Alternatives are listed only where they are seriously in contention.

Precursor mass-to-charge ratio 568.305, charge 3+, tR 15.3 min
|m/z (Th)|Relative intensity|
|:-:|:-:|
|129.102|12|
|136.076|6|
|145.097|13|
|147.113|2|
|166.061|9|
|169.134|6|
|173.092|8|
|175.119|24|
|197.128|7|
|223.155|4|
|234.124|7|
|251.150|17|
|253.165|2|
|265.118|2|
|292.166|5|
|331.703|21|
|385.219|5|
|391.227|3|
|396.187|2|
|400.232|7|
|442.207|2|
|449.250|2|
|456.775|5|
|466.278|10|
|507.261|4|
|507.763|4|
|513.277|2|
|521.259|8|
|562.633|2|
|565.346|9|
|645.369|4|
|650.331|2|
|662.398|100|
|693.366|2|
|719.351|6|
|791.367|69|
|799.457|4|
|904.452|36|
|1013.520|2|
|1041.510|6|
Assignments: 662.398 (y5) | 791.367 (b6) | 904.452 (b7) | 175.119 (y1) | 331.703 (y5²⁺) | 251.150 (IH internal) | 466.278 (y3) | 565.346 (y4) | 521.259 (b8²⁺) | 400.232 (y6²⁺) | 197.128 (PV internal) | 169.134 (PV-CO internal) | 136.076 (imm Y) | 1041.510 (b8) | 456.775 (y7²⁺) | 292.166 (YK internal) | 385.219 (b3) | 223.155 (IH-CO internal) | 645.369 (y5-NH3) | 799.457 (y6) | 449.250 (y3-NH3) | 396.187 (b6²⁺) | 253.165 (b2-NH3) | 562.633 (precursor-NH3³⁺) | 513.277 (b4) | 1013.520 (a8)
Candidates, best first:
#1 LRDQYDIHPVYKR: 0.99
Explained intensity: 83% | Bonds covered: 8 of 12 | From protein: Carbamoyl phosphate synthase large chain (carB, B6END0) | Position in protein: 516-528

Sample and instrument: Sample species: Aliivibrio salmonicida LFI1238. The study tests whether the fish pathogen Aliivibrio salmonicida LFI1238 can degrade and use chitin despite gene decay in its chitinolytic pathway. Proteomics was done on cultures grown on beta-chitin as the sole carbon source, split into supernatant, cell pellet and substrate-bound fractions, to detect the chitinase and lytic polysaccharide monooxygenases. The digesting enzyme was trypsin. Acquisition: HCD on Q Exactive.